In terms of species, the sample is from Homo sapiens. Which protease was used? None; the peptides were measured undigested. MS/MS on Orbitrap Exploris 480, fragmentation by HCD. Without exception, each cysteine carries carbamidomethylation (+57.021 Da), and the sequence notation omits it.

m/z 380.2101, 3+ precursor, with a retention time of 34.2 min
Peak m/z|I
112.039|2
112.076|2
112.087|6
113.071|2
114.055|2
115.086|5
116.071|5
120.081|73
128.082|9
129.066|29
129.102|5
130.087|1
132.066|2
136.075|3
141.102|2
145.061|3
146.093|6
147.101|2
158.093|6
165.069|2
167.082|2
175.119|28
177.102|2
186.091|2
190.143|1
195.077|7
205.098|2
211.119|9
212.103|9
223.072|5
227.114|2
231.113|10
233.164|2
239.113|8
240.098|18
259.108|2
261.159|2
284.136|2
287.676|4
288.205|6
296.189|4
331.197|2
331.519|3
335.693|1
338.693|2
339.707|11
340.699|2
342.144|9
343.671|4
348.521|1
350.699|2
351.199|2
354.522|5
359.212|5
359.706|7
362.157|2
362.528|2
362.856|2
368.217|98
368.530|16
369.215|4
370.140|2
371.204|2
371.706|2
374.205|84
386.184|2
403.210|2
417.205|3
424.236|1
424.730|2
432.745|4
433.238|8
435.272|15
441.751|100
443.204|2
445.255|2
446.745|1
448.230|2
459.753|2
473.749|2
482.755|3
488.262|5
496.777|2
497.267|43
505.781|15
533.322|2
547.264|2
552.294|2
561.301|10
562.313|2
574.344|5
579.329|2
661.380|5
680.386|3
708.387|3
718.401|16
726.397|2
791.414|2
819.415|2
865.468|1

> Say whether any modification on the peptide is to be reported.
No, nothing to report.

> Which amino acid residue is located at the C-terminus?
Arginine, symbol R.

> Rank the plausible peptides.
QQFGSRFLR
P(correct): 99%

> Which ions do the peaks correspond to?
* 112.09 = immonium R-NH3
* 120.08 = immonium F
* 145.06 = int(GS)
* 158.09 = y(1)-NH3
* 175.12 = y(1)
* 177.10 = int(FG-CO)
* 205.10 = int(FG)
* 233.16 = int(FL-CO)
* 239.11 = b(2)-H2O
* 240.10 = b(2)-NH3
* 261.16 = int(FL)
* 287.68 = y(4)-NH3++
* 288.21 = y(2)
* 296.19 = y(4)++
* 331.20 = y(5)-NH3++
* 339.71 = y(5)++
* 343.67 = b(6)-H2O++
* 359.21 = y(6)-H2O++
* 359.71 = y(6)-NH3++
* 368.22 = y(6)++
* 374.21 = prec-H2O+++
* 386.18 = b(3)-H2O
* 417.21 = b(7)-H2O++
* 432.75 = y(7)-H2O++
* 433.24 = y(7)-NH3++
* 435.27 = y(3)
* 441.75 = y(7)++
* 443.20 = b(4)-H2O
* 448.23 = int(FGSR)
* 473.75 = b(8)-H2O++
* 482.76 = b(8)++
* 496.78 = y(8)-H2O++
* 497.27 = y(8)-NH3++
* 505.78 = y(8)++
* 574.34 = y(4)-NH3
* 661.38 = y(5)-NH3
* 718.40 = y(6)-NH3
* 865.47 = y(7)-NH3

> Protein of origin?
tRNA N(3)-cytidine methyltransferase METTL2A (METTL2A, Q96IZ6), residues 18 to 26.

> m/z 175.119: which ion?
At m/z 175.119: y(1), corresponding to the last residue (R), charge 1+.